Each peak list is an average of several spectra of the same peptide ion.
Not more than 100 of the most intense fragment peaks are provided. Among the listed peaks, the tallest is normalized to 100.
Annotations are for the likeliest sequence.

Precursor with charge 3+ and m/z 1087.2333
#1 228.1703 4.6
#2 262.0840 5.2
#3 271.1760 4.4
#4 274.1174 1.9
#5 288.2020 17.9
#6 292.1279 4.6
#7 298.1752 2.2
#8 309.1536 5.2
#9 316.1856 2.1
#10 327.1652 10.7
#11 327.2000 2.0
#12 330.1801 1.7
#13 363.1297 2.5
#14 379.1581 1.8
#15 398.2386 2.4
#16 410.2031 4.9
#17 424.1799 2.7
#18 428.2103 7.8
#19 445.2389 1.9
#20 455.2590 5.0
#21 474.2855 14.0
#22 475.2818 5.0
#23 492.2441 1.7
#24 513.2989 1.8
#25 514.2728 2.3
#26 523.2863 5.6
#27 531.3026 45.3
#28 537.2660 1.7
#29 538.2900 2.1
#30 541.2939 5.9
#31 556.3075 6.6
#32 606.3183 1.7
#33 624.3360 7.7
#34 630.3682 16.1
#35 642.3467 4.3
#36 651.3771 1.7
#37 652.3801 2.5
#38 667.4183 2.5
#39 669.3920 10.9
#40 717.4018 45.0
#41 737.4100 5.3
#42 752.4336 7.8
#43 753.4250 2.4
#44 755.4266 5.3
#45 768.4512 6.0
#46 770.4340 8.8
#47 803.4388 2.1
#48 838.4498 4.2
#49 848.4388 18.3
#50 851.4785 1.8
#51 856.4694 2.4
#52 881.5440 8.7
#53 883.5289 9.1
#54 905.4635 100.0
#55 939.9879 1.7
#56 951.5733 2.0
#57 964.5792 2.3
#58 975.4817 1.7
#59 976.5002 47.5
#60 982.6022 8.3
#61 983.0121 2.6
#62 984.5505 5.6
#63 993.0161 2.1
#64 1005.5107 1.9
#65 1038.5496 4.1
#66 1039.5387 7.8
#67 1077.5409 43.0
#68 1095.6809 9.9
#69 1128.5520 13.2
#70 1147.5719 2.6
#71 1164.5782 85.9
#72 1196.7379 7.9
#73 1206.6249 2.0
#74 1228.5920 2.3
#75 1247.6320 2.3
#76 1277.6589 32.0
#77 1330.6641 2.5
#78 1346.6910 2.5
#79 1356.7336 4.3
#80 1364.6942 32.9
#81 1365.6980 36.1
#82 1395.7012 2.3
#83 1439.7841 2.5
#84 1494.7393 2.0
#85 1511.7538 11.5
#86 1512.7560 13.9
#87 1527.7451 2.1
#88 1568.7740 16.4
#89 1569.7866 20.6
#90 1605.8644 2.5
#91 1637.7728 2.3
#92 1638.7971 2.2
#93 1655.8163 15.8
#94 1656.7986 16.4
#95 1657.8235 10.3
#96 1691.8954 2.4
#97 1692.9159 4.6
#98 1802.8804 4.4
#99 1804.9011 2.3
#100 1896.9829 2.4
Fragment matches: y2 +IR 288.20, y3 +W 474.29, y4 +G 531.30, y5 +V 630.37, y6 +S 717.40, y7 +M 848.44, y8 +G 905.46, y9 +A 976.50, y10 +T 1077.54, y11 +S 1164.58, y12 +L 1277.66, y13 +S 1364.69, y14 +F 1511.75, y15 +G 1568.77, y16 +S 1655.82, y17 +F 1802.88, b6 667.42, b7 +T 768.45, b8 +L 881.54, b9 +T 982.60, b10 +L 1095.68, b11 +T 1196.74, b12 +C(cam) 1356.73, b15 +TFS 1691.90, b23^2+ 1206.62, y2-NH3 271.18, y4-H2O 513.30, y4-NH3 514.27, y11-NH3 1147.57, y13-H2O 1346.69, y14-NH3 1494.74, y16-NH3 1638.80, b9-H2O 964.58, b13-H2O 1439.78, b17-NH3^2+ 939.99, b18-H2O^2+ 983.01, b19-H2O^2+ 1039.54, int VK 228.17, int TC(cam) 262.08, int FSG-H2O 274.12, int FSG 292.13, int TLT-H2O 298.18, int PTQ-H2O 309.15, int TLT 316.19, int PTQ 327.17, int KPT 327.20, int TC(cam)T 363.13, int SGFS 379.16, int PTQT 428.21, int KPTQ 455.26, int PTQTL 541.29, int PTQTLT 642.35, y3 13C 475.28, y13 13C 1365.70, y14 13C 1512.76, y15 13C 1569.79, y16 13C 1656.80, y16 13C2 1657.82, b15 13C 1692.92
Candidate: LVKPTQTLTLTC(cam)TFSGFSLSTAGMSVGWIR
Reliability: 99%
Lower-ranked matches: n/a
Mods: carbamidomethylation on C12 | Elemental formula: C146H235N37O43S2 | Matched intensity: 84% | Residues whose order the peaks leave open: L1-Q6, I29-R30

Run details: The technique used to fragment the peptides was HCD.